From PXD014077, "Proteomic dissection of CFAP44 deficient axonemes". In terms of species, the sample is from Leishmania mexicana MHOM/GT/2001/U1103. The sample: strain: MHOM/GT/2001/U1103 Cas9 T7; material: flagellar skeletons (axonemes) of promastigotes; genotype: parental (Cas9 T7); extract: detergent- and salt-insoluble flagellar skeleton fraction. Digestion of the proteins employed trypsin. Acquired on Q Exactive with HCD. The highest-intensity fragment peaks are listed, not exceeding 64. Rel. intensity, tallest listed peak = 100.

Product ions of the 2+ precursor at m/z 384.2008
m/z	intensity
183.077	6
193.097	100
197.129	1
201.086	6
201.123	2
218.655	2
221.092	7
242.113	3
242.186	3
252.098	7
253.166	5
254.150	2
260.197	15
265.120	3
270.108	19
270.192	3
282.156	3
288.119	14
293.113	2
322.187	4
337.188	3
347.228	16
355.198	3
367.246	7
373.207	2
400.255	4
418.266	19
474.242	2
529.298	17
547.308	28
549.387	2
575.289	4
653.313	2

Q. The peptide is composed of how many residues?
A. Length: 7 residues.

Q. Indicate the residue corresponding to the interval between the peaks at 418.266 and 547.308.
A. The two peaks differ by 129.042; this matches glutamate (E), residue mass 129.043.

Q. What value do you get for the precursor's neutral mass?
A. Mass (neutral) 766.387 Da, computed as (m/z − 1.00728) × 2.

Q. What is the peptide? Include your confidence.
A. GYEASLK
Conf.: 99%
Also possible: -

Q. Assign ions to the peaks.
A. 193.097 = a2; 547.308 = y5; 270.108 = int(EAS-H2O); 418.266 = y4; 529.298 = y5-H2O; 347.228 = y3; 260.197 = y2; 288.119 = int(EAS); 221.092 = b2; 183.077 = int(EA-H2O); 201.086 = int(EA); 400.255 = y4-H2O; 242.186 = y2-H2O; 265.120 = int(YE-CO); 293.113 = int(YE); 201.123 = y4-NH3(2+)

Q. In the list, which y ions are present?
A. y2, y3, y4 and y5.

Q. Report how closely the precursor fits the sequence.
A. Since the calculated m/z is 384.2003, the error works out to +1.2 ppm.